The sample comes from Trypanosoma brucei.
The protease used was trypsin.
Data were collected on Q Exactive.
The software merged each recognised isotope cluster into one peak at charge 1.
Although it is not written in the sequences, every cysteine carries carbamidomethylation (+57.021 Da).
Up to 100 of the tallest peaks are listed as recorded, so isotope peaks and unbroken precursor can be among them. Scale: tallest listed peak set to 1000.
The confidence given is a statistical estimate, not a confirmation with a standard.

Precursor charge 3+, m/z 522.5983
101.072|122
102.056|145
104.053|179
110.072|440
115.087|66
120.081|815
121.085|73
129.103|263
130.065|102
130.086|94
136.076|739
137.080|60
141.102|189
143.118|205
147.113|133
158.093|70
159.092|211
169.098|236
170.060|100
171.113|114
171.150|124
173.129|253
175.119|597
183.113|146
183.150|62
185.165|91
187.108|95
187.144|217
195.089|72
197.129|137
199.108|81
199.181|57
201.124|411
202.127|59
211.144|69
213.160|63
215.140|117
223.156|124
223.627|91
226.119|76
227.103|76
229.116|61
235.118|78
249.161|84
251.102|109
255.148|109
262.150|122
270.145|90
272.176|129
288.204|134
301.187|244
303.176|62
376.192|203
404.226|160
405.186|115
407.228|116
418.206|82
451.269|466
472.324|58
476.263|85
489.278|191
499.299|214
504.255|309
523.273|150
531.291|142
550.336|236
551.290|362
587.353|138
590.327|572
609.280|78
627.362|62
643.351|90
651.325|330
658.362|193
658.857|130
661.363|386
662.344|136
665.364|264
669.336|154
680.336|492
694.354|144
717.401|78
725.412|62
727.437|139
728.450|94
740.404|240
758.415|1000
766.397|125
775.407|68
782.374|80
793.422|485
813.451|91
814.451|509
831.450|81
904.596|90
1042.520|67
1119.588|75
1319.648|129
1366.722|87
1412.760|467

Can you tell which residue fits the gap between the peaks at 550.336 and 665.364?
The gap equals 115.028 and corresponds to aspartate (D), which has a residue mass of 115.027.

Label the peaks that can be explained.
y1 +R 175.12, y2 +I 288.20, y3 +Y 451.27, y4 +V 550.34, y5 +D 665.36, b2 +EV 229.12, b6 669.34, y1-NH3 158.09, y11-H2O 1319.65, b4-H2O 405.19, b5-H2O 504.26, b6-H2O 651.33, b7-H2O 782.37, a1 102.06, a2 201.12, M immonium 104.05, H immonium 110.07, F immonium 120.08, Y immonium 136.08, F immonium M+1 121.09, Y immonium M+1 137.08, a2 M+1 202.13

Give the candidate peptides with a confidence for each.
EVGHVFMTDVYIR, very high

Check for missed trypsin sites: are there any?
No, none.